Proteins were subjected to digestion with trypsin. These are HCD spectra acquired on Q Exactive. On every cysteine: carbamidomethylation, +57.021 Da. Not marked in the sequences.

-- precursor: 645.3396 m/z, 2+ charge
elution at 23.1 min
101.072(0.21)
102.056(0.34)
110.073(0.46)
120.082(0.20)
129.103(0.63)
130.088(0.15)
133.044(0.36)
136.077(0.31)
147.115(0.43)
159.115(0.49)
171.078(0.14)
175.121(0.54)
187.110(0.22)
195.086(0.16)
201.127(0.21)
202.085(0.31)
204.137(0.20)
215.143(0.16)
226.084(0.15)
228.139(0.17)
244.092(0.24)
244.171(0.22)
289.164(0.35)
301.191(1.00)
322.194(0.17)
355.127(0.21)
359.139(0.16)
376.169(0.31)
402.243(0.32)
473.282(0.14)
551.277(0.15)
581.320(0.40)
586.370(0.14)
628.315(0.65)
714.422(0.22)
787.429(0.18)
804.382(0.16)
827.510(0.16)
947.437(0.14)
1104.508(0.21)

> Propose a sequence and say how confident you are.
* SNCTIQIATPGK (very high, 99%)

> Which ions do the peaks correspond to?
101.072 (imm(Q)); 129.103 (y1-H2O); 130.088 (y1-NH3); 133.044 (imm(C(cam))); 147.115 (y1); 187.110 (y2-NH3); 202.085 (b2); 204.137 (y2); 301.191 (y3); 402.243 (y4); 473.282 (y5); 586.370 (y6); 714.422 (y7); 827.510 (y8)